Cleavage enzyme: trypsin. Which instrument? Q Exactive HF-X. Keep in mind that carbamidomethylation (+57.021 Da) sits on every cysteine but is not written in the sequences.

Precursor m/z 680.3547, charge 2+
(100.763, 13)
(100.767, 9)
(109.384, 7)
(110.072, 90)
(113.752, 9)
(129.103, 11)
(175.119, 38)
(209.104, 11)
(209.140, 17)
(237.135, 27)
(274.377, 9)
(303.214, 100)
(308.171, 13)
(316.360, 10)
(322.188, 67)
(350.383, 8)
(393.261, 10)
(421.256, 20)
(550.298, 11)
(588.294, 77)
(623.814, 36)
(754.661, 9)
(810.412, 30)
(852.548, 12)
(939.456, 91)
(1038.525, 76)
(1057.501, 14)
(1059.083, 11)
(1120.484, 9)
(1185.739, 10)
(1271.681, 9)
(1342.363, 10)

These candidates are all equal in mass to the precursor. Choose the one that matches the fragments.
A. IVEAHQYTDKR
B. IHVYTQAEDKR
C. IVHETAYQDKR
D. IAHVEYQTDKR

Chosen: D (IAHVEYQTDKR). For the b and y ions, the match counts are 6 for A, 4 for B, 4 for C and 11 for D.

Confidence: 99%
Assignments: y(2) 303.21; y(7) 939.46; Imm-H 110.07; y(9) 2+ 588.29; y(8) 1038.53; b(3) 322.19; y(1) 175.12; y(10) 2+ 623.81; y(6) 810.41; int. HV 237.14; b(4) 421.26; int. HV-CO 209.14; b(9) 1057.50; int. AHV 308.17; int. AH 209.10; b(5) 550.30; a(4) 393.26